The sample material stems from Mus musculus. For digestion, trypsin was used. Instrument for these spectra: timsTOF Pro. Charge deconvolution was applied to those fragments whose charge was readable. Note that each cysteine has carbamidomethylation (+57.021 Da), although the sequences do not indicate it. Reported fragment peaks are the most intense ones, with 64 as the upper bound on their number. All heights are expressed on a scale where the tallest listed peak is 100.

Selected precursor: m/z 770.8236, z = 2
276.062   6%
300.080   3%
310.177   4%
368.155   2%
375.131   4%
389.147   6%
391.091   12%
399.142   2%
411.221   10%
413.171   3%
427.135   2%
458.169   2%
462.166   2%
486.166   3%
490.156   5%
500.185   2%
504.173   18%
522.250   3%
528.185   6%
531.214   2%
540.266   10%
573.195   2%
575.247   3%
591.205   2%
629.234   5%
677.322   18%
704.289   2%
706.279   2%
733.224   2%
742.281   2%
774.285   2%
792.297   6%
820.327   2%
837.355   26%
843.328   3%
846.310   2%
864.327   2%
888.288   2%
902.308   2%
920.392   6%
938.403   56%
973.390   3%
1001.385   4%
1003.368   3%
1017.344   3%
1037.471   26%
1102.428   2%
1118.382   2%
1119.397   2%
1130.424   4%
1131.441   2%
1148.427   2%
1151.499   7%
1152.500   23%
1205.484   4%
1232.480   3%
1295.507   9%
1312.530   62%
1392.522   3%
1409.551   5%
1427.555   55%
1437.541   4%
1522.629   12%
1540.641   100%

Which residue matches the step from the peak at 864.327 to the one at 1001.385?
The difference is 137.058, which corresponds to histidine (H), residue mass 137.059.

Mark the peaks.
310.177 y2
411.221 y3
540.266 y4
677.322 y5
837.355 y6
938.403 y7
1037.471 y8
1152.500 y9
1312.530 y10
1427.555 y11
389.147 b3
504.173 b4
704.289 b6
864.327 b7
1001.385 b8
1130.424 b9
522.250 y4-H2O
820.327 y6-NH3
920.392 y7-H2O
1295.507 y10-NH3
1409.551 y11-H2O
486.166 b4-H2O
846.310 b7-H2O
973.390 a8
1102.428 a9
1540.641 prec
368.155 internal HET
375.131 internal CDV
391.091 internal DCD
399.142 internal TCH
490.156 internal DCDV
528.185 internal TCHE

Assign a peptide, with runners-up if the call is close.
IDCDVTCHETYK 99%